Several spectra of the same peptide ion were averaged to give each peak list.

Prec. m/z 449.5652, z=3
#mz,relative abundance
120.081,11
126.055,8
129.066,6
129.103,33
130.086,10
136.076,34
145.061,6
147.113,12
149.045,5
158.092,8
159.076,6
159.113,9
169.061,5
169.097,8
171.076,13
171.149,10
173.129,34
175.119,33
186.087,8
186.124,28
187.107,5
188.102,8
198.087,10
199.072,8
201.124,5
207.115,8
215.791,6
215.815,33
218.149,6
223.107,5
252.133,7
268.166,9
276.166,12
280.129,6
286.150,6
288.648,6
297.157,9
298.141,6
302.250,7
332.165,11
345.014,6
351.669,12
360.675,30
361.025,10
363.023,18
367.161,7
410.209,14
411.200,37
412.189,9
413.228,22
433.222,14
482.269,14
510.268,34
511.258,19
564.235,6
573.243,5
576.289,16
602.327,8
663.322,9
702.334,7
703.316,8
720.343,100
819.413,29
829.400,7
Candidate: QSVNVVGSYHTR (prob. 0.99)
Chemical formula: C57H91N19O19; Matched intensity: 55%; Protein match: Nucleoside-specific channel-forming protein Tsx (tsx, P0A927); Position in protein: 37-48; Protein's organism: Escherichia coli
Peak labels:
* 720.343 = y6
* 411.200 = b4-H2O
* 510.268 = b5-H2O
* 136.076 = imm. Y
* 175.119 = y1
* 360.675 = y6++
* 819.413 = y7
* 413.228 = y3
* 576.289 = y4
* 410.209 = y7++
* 276.166 = y2
* 351.669 = y6-H2O++
* 332.165 = y5++
* 198.087 = b2-H2O
* 663.322 = y5
* 297.157 = b3-H2O
* 159.113 = int SV-CO
* 169.097 = int SV-H2O
* 188.102 = a2
* 207.115 = y3++
* 703.316 = y6-NH3
* 199.072 = b2-NH3
* 158.092 = y1-NH3
* 702.334 = y6-H2O
* 288.648 = y4++
* 145.061 = int GS
* 298.141 = b3-NH3
* 187.107 = int SV

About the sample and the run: Source organism: Escherichia coli. Fragmentation: HCD.